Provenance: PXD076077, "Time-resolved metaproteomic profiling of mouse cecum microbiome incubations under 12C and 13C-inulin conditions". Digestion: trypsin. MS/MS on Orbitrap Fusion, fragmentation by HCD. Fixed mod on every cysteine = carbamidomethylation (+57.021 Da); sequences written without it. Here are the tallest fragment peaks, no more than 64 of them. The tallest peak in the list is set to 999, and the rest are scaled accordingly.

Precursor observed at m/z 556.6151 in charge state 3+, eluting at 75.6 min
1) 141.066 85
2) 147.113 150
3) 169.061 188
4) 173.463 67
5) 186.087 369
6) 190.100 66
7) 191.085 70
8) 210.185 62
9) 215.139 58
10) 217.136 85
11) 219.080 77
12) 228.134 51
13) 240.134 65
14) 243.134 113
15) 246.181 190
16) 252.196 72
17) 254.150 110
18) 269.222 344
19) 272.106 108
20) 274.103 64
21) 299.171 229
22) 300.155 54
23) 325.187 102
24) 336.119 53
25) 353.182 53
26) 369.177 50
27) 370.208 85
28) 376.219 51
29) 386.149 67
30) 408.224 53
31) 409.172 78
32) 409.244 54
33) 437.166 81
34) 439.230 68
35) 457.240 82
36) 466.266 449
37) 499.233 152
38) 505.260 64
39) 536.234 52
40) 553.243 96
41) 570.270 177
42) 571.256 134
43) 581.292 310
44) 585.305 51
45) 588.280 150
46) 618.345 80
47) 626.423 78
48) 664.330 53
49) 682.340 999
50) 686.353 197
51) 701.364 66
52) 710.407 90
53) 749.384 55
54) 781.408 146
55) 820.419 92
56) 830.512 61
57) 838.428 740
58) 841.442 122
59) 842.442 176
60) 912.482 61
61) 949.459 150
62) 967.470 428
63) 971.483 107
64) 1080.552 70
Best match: ANLASMIEGVTDGYVK - confident, 99%
Error: -0.1 ppm; Share of listed intensity explained: 68%; Measured neutral mass: 1666.823 Da
Peak identities: y1 +K 147.113, y2 +V 246.181, y3 +Y 409.244, y4 +G 466.266, y5 +D 581.292, y6 +T 682.340, y7 +V 781.408, y8 +G 838.428, y9 +E 967.470, y10 +I 1080.552, b2 +AN 186.087, b3 +L 299.171, b4 +A 370.208, b5 +S 457.240, b6 +M 588.280, b7 +I 701.364, y6-H2O 664.330, y8-H2O 820.419, y9-H2O 949.459, b2-NH3 169.061, b4-NH3 353.182, b5-H2O 439.230, b6-H2O 570.270, b6-NH3 571.256, int. SM-CO 191.085, int. IE-CO 215.139, int. SM 219.080, int. NL 228.134, int. IE 243.134, int. TDG 274.103, int. IEG 300.155, int. DGY 336.119, int. TDGY 437.166